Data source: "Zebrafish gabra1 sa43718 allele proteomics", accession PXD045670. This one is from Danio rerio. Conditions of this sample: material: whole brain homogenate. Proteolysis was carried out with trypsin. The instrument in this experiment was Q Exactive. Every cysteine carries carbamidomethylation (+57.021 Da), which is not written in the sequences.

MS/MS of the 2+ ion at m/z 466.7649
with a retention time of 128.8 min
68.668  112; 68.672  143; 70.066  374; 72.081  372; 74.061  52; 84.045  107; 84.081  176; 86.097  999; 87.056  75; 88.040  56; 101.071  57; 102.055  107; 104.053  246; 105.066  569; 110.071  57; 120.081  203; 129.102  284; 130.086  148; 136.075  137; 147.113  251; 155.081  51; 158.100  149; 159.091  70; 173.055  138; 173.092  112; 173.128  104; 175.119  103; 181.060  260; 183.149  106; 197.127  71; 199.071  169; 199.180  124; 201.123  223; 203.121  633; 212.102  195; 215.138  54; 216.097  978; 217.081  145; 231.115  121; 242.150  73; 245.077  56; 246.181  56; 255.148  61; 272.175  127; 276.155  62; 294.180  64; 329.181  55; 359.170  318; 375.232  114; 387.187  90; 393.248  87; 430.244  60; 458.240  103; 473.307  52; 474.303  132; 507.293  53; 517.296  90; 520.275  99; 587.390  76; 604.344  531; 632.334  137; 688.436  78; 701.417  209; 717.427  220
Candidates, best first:
* SQLPNFVK 99%
Mods: none; Formula: C43H69N11O12; Calculated mass: 931.5127 Da; Intensity explained: 50%; Organism: Danio rerio
Assignments: y1 at 147.113, y2 at 246.181, y3 at 393.248, y4 at 507.293, y5 at 604.344, y6 at 717.427, b2 at 216.097, b3 at 329.181, y1-18 at 129.102, y1-17 at 130.086, b2-17 at 199.071, int. PNF at 359.170, int. PNFV at 458.240, immonium P at 70.066, immonium V at 72.081, immonium Q-17 at 84.045, immonium K-17 at 84.081, immonium L/I at 86.097, immonium N at 87.056, immonium Q at 101.071, immonium F at 120.081